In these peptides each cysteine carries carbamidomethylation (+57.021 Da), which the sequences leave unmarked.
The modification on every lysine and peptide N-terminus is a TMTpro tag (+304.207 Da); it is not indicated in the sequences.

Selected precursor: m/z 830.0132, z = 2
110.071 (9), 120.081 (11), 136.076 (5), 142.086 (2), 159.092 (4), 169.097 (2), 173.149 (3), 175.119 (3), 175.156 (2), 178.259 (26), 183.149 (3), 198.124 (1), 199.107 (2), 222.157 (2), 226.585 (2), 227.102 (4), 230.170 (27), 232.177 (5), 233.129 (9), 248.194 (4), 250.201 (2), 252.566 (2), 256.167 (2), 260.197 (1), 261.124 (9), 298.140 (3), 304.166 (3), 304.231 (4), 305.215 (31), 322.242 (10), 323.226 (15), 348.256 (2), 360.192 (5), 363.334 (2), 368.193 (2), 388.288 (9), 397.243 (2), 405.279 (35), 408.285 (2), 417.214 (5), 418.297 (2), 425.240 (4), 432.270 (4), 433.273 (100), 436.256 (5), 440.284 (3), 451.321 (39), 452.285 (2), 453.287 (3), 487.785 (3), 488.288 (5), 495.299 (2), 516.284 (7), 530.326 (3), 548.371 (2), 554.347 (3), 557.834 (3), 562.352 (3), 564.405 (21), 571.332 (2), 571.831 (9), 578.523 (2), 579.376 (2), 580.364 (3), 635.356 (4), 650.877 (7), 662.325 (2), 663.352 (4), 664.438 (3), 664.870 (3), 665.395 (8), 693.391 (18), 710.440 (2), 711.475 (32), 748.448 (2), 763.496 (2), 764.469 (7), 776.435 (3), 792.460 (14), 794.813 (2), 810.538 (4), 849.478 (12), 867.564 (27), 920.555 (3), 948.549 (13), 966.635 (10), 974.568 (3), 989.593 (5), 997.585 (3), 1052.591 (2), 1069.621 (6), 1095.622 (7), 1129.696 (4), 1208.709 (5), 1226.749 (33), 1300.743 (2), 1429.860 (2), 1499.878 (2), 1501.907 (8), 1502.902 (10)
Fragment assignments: y_1 at 451.321, y_2 at 564.405, y_3 at 711.475, y_4 at 810.538, y_5 at 867.564, y_6 at 966.635, y_7 at 1129.696, y_8 at 1226.749, b_1 at 433.273, b_2 at 530.326, b_3 at 693.391, b_4 at 792.460, b_5 at 849.478, b_6 at 948.549, b_7 at 1095.622, b_8 at 1208.709, a_1 at 405.279, a_3 at 665.395, a_4 at 764.469, a_6 at 920.555, internal PY-CO at 233.129, internal VGV at 256.167, internal PY at 261.124, internal GVF at 304.166, internal PYV at 360.192, internal PYVG at 417.214, internal PYVGV at 516.284, internal PYVGVF at 663.352, imm(F) at 120.081, imm(Y) at 136.076, whole tag at 305.215
Putative peptide: QPYVGVFLK
Posterior probability: 99%
Modified residues: only the fixed ones; Molecular formula: C68[13C]14H129N13[15N]4O18; Matched intensity: 63%; Bonds covered: 8 of 8; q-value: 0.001; Peptide ends: one end was not made by the enzyme; Residues whose order the peaks leave open: none

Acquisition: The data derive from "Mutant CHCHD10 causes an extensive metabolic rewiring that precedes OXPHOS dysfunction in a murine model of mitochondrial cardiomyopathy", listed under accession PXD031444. Sample: Mus musculus. Proteolysis: trypsin. Spectra were acquired by HCD fragmentation; the instrument was Orbitrap Fusion Lumos.